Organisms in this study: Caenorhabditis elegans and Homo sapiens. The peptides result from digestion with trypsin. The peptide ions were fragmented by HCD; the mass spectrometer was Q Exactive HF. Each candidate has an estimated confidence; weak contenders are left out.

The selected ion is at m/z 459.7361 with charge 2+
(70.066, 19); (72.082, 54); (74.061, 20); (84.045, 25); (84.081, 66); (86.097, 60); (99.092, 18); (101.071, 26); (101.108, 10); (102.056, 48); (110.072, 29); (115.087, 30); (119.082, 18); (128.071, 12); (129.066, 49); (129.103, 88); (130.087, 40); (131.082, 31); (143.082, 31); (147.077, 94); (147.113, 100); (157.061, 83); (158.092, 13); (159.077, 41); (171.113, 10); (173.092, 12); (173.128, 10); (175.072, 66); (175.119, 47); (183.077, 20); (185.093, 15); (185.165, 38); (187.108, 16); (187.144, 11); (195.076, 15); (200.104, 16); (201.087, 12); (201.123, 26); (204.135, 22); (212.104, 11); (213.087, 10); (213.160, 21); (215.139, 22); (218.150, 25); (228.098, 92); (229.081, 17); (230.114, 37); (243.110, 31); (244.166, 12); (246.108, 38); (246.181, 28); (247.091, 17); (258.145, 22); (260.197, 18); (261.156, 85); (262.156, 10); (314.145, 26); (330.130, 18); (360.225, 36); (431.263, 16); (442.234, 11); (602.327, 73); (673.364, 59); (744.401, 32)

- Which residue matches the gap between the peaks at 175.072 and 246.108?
  Spacing 71.036 -> alanine (A), residue mass 71.037.

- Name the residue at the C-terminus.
  Lysine, symbol K.

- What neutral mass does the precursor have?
  917.458 Da, the result of (m/z minus 1.00728) times 2.

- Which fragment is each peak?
  147.113 (y1) | 204.135 (y2) | 261.156 (y3) | 360.225 (y4) | 431.263 (y5) | 602.327 (y7) | 673.364 (y8) | 744.401 (y9) | 175.072 (b2) | 246.108 (b3) | 129.103 (y1-H2O) | 130.087 (y1-NH3) | 187.108 (y2-NH3) | 157.061 (b2-H2O) | 228.098 (b3-H2O) | 147.077 (a2) | 101.071 (internal AG-CO) | 115.087 (internal AA-CO) | 129.066 (internal AG) | 131.082 (internal SA-CO) | 143.082 (internal AA) | 159.077 (internal SA) | 171.113 (internal AV) | 200.104 (internal AAG) | 212.104 (internal SAA-H2O) | 230.114 (internal SAA) | 243.110 (internal AGN) | 314.145 (internal AAGN) | 72.082 (immonium V) | 84.081 (immonium K-NH3) | 101.108 (immonium K)

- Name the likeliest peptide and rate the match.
  SSAAGNAVGGK
Confidence in the match: firm
Lower-ranked matches: none close

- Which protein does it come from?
  Rac GTPase-activating protein 1 (cyk-4, Q9XUS9, Caenorhabditis elegans), residues 196 to 206.

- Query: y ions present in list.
  y1, y2, y3, y4, y5, y7, y8 and y9.

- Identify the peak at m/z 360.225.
  m/z 360.225 represents y4, namely the last 4 residues (VGGK), charge 1+.

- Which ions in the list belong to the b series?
  b2 and b3.